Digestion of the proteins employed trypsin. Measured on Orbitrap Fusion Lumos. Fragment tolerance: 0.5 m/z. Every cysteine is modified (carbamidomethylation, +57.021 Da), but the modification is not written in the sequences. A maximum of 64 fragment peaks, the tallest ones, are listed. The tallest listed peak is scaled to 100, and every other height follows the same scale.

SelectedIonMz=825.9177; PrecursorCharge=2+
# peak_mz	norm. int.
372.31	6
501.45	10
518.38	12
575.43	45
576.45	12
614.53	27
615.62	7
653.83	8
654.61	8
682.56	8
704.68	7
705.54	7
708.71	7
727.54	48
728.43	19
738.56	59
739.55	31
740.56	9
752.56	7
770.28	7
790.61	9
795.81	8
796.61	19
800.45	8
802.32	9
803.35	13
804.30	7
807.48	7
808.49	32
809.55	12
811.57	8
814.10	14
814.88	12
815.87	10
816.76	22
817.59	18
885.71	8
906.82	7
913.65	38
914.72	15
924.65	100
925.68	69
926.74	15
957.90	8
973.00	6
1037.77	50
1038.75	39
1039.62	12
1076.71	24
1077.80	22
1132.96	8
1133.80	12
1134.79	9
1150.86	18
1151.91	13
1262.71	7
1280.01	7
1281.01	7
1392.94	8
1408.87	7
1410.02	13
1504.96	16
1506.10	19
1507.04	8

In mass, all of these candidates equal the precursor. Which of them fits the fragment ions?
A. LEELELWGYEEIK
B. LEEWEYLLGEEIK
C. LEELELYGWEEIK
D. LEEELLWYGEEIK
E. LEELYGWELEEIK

Choose D, LEEELLWYGEEIK.

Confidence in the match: very strong
Labelled peaks: y7 at 924.65; y7 iso1 at 925.68; y6 at 738.56; y8 at 1037.77; b6 at 727.54; y5 at 575.43; y8 iso1 at 1038.75; b7 at 913.65; y6 iso1 at 739.55; b5 at 614.53; b8 at 1076.71; b6 iso1 at 728.43; b12 iso1 at 1506.10; y9 at 1150.86; b12 at 1504.96; b7 iso1 at 914.72; y9 iso1 at 1151.91; y4 at 518.38; b9 or y9-NH3 at 1133.80; y5 iso1 at 576.45; b4 at 501.45; b5 iso1 at 615.62; y11 at 1408.87; b3 at 372.31